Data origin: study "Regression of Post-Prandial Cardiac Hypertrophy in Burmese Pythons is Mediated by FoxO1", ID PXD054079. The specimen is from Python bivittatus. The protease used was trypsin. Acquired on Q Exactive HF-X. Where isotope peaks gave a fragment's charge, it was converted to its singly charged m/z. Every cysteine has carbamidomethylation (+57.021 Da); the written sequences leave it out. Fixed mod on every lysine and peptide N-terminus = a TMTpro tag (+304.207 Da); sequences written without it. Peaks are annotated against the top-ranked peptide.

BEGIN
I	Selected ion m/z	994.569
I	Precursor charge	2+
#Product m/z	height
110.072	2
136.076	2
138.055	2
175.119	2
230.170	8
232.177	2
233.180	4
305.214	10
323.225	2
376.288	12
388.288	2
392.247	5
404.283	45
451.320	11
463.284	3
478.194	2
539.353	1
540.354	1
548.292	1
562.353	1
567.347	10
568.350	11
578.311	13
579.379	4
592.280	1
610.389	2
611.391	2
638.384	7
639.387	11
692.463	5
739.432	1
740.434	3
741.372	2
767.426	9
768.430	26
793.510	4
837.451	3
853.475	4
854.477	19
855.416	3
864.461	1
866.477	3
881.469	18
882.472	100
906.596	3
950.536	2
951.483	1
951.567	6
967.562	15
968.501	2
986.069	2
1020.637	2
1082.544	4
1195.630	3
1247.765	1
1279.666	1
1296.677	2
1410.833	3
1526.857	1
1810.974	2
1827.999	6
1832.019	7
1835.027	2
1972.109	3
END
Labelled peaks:
mz,ion
136.076,Imm-Y
305.214,whole tag
392.247,b1
451.320,y1
463.284,b2
562.353,y2-17
578.311,b3
579.379,y2
692.463,y3
741.372,b4
793.510,y4
855.416,b5
906.596,y5
951.483,b6-17
968.501,b6
1020.637,y6
1082.544,b7
1195.630,b8
1247.765,y8
1296.677,b9
1410.833,y9
First choice: SAN(deam)YNLNLTLQK
Assignment confidence: almost certain, 99%
Also possible: nothing close
Elemental formula: C76[13C]14H148N18[15N]4O27; Calculated mass: 1987.1235 Da; Explained intensity: 19%; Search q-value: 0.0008; Taxon: Python bivittatus; Neutral mass: 1987.123 Da